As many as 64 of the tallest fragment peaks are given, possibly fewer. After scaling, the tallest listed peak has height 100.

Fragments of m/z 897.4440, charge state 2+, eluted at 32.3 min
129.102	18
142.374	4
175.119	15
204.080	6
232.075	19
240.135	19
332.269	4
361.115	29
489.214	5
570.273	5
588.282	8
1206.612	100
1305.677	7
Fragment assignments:
* 175.119 = y1
* 1206.612 = y11
* 1305.677 = y12
* 232.075 = b2
* 361.115 = b3
* 489.214 = b4
* 588.282 = b5
* 570.273 = b5-H2O
* 204.080 = a2
Proposed peptide: C[Carbamidomethyl]AEKVPTPTNSYTGIR - 0.90
PTMs: carbamidomethylation on C1; Formula: C76H124N22O26S; Calculated mass: 1792.8778 Da; Precursor error: -2.4 ppm; Share of listed intensity explained: 81%; Bond coverage: 5 of 15

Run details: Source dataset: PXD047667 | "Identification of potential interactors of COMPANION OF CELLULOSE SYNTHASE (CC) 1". The sample was obtained from Arabidopsis thaliana. The sample: material: seedlings; time: 10 days growth; medium: liquid half-strength Murashige and Skoog with 1% sucrose; extract: microsomal fraction, anti-GFP immunoprecipitation. Digestion was done with trypsin. Measured on Q Exactive HF (HCD).